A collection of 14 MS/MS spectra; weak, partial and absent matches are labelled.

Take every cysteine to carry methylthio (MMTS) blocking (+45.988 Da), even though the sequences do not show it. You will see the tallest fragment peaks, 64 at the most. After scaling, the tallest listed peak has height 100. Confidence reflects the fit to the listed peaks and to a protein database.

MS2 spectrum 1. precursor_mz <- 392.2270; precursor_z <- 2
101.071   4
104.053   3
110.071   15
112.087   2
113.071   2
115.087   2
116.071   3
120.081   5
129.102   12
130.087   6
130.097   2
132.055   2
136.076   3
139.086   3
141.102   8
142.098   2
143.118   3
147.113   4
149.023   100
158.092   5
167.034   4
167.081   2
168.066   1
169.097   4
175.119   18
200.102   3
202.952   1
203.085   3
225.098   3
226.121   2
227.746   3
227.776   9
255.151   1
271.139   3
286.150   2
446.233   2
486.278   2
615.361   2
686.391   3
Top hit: none found
Neutral mass: 782.439 Da

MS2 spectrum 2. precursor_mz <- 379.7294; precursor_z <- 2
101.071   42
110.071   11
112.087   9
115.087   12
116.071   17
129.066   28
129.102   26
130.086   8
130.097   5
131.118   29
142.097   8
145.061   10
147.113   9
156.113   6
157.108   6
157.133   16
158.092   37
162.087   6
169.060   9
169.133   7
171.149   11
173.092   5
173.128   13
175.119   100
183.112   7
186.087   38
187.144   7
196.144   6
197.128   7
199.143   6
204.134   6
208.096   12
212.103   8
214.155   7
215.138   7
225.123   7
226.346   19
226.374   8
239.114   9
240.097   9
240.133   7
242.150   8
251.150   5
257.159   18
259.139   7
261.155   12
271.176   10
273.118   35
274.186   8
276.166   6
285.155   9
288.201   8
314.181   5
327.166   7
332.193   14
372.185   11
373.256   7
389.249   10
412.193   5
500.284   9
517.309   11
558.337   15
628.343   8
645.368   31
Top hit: ISGQVVR - strong, 85%
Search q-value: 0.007; From protein: DNA replication licensing factor MCM6 (MCM6, Q14566); Protein positions: 137-143; Neutral mass: 757.444 Da; Order not shown by the fragments: G3-Q4
Explained peaks:
y1: 175.119
Imm-Q: 101.071
y1-NH3: 158.092
int(SGQ): 273.118
y6: 645.368
y2-NH3: 257.159
y5: 558.337
a2: 173.128
int(SGQV): 372.185
int(GQV): 285.155
Imm-R-NH3: 112.087
y6-NH3: 628.343
y2: 274.186
b2-H2O: 183.112
y3: 373.256
b3-H2O: 240.133
y1-H2O: 157.108
y6-H2O 2+: 314.181

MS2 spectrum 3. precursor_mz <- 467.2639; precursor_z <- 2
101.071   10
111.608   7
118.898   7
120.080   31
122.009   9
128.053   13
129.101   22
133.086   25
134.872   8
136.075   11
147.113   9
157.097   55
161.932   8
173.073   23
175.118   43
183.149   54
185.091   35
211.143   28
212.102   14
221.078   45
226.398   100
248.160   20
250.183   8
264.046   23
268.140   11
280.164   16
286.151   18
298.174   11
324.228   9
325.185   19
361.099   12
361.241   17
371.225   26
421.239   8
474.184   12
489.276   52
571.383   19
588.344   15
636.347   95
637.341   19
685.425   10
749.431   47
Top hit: SPLFSVQR - weak, 55%
Neutral mass: 932.513 Da
Explained peaks:
y5: 636.347
a2: 157.097
y4: 489.276
y6: 749.431
y1: 175.118
b2: 185.091
Imm-F: 120.080
y2-NH3: 286.151
b3-H2O: 280.164
b3: 298.174
Imm-Q: 101.071

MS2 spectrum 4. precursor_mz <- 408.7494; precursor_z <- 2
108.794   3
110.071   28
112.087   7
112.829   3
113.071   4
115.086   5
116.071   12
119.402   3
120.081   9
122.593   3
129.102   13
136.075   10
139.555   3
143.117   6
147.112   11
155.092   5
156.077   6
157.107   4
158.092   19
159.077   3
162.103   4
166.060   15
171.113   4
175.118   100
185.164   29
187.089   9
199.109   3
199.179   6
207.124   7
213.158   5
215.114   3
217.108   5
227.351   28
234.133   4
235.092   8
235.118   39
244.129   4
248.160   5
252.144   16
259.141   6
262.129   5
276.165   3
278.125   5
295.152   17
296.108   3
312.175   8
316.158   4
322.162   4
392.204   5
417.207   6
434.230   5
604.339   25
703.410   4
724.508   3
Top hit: LVGLTGTR - moderate, 70%
Neutral mass: 815.484 Da
Explained peaks:
y1: 175.118
a2: 185.164
y6: 604.339
y1-NH3: 158.092
Imm-R-NH3: 112.087
y4-NH3: 417.207
y2-NH3: 259.141
b2: 213.158
y4: 434.230
y1-H2O: 157.107
y7: 703.410
y3-NH3: 316.158
y2: 276.165

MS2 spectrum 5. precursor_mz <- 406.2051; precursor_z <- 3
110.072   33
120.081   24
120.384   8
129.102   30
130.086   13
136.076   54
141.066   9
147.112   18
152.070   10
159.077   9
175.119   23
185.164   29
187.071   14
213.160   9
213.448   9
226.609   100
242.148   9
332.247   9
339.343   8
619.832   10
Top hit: unidentified
Neutral mass: 1215.593 Da

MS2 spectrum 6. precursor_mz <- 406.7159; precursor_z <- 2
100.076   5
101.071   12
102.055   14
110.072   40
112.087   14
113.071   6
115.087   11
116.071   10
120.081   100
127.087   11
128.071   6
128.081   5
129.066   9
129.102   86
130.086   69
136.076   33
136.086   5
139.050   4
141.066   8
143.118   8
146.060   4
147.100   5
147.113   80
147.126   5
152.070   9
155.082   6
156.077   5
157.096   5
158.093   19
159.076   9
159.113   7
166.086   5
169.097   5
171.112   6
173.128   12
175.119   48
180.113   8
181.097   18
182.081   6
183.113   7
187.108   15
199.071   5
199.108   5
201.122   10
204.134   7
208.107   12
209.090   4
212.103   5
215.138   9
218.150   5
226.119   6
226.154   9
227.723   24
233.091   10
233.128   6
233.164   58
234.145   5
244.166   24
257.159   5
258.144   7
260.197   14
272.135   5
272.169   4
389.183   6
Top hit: not identified
Neutral mass: 811.417 Da

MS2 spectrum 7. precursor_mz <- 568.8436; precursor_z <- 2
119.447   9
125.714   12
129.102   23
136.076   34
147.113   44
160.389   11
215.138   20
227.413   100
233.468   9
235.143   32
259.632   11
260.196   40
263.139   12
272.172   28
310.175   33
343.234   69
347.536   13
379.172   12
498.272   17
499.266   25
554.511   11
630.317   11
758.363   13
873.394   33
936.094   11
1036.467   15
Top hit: no reliable match
Neutral mass: 1135.673 Da

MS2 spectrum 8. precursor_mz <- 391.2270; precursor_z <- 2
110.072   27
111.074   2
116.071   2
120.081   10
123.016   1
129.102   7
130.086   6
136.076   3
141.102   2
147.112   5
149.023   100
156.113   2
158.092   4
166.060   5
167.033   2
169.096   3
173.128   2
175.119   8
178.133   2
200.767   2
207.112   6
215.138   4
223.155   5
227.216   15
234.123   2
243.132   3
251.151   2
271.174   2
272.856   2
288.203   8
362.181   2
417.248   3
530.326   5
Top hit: none found
Neutral mass: 780.439 Da

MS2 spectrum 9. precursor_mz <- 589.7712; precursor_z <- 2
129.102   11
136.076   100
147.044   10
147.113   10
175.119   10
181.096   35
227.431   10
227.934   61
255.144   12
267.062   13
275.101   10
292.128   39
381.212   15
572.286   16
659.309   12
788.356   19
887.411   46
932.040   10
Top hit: YQVEYDAYK - strong, 95%
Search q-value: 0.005; From protein: Transmembrane protein 11, mitochondrial (TMEM11, P17152); Protein positions: 134-142; Neutral mass: 1177.528 Da; Order not shown by the fragments: Y1-Q2, Y5-D6, A7-Y8
Explained peaks:
Imm-Y: 136.076
y7: 887.411
b2: 292.128
y6: 788.356
y3: 381.212
y5: 659.309
y1-H2O: 129.102
b2-NH3: 275.101
y1: 147.113

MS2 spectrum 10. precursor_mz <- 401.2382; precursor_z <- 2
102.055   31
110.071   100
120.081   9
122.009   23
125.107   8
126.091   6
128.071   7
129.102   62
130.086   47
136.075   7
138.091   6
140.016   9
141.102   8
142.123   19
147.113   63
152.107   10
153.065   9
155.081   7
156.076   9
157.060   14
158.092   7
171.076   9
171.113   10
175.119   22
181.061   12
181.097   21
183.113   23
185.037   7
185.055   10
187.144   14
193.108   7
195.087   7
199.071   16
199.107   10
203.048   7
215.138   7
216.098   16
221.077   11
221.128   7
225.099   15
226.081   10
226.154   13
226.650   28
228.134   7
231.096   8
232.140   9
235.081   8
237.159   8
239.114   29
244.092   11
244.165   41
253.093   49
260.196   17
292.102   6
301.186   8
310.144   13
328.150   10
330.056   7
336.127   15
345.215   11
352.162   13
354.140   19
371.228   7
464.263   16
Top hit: no peptide assigned
Neutral mass: 800.462 Da

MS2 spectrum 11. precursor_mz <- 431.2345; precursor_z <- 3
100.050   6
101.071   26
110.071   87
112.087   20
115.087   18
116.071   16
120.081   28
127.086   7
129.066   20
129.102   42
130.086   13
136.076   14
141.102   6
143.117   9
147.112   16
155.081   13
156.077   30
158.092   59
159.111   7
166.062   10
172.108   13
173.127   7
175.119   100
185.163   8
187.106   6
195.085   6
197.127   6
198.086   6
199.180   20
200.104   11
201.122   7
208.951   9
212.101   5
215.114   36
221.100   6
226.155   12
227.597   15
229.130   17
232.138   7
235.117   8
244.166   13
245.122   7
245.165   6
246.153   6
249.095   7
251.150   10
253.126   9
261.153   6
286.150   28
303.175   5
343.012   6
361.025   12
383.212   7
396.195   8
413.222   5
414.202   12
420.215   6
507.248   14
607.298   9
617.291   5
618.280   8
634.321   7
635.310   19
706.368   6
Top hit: not identified
Neutral mass: 1290.682 Da

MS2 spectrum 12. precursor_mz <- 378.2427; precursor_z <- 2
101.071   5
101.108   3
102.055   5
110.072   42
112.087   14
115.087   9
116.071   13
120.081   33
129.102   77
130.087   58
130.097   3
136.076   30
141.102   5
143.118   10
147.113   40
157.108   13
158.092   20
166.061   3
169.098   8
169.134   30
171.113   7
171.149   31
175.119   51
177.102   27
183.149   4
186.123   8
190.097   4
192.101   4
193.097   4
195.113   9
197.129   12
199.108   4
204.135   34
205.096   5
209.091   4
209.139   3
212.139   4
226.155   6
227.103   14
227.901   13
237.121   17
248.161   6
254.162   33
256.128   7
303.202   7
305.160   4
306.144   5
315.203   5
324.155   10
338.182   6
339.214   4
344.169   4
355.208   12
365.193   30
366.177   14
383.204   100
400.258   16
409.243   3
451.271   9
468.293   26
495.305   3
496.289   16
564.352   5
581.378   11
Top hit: no peptide assigned
Neutral mass: 754.471 Da

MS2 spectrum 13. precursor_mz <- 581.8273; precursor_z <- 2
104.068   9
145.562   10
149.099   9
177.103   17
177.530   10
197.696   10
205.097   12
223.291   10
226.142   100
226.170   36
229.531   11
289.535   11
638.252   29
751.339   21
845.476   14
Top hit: GFLSGLLDNVK - weak, 60%
Neutral mass: 1161.640 Da
Explained peaks:
a2: 177.103
y8: 845.476
b2: 205.097

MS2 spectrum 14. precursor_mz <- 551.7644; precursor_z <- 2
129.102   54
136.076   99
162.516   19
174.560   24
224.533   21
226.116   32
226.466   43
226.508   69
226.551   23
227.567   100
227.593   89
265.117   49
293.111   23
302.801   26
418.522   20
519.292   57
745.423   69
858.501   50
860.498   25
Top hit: YEYQPFAGK - moderate, 65%
Neutral mass: 1101.514 Da
Explained peaks:
Imm-Y: 136.076
y5: 519.292
y1-H2O: 129.102
a2: 265.117
b2: 293.111

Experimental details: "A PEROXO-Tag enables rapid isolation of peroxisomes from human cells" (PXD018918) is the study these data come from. The sample was prepared from Homo sapiens. The study introduces a peroxisome-targeted 3XHA epitope tag (PEROXO-Tag) and an anti-HA immunoprecipitation workflow for rapid isolation of peroxisomes from HEK293T cells, characterised by proteomics. Sample conditions: strain: HEK293T; material: whole-cell lysate; extract: none (whole-cell digest); pool: Control-PEROXO and HA-PEROXO cells combined, high pH fractionated. The enzyme used for digestion was trypsin. MS/MS acquired on Q Exactive HF-X.